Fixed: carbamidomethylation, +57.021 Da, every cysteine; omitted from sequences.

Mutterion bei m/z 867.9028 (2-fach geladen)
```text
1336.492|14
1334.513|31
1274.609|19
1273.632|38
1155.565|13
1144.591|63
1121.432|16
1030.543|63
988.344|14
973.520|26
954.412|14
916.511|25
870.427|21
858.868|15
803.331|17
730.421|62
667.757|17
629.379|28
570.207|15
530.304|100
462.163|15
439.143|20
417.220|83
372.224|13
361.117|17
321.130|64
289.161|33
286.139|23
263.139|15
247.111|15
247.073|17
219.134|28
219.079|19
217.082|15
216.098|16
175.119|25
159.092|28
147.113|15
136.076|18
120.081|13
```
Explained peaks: {"159.092": "imm. W", "175.119": "y1", "216.098": "internal NT", "219.079": "a2", "247.073": "b2", "289.161": "y2", "361.117": "b3", "417.220": "y3", "462.163": "b4", "530.304": "y4", "629.379": "y5", "730.421": "y6", "916.511": "y7", "973.520": "y8", "988.344": "b9-NH3", "1030.543": "y9", "1144.591": "y10", "1273.632": "y11"}
Possible identities:
1. DMNTENGGWTVIQNR (prob. 99%)
Modified residues: none; Formula: C71H111N23O26S; Calculated mass: 1733.7791 Da; Precursor error: +6.9 ppm; Intensity explained: 61%; From protein: Fibrinogen beta chain (FGB, P02675); Protein's organism: Homo sapiens; Precursor neutral mass: 1733.791 Da; Cleavage: one end was not made by the enzyme; Order taken from the database: D1-M2

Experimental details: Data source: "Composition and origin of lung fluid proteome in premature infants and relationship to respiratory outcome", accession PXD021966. The biological source of the sample is Homo sapiens. Experimental condition: material: tracheal aspirate; clinical group: intubated premature infant with lung injury. Proteins were digested with trypsin. These are HCD spectra acquired on Q Exactive.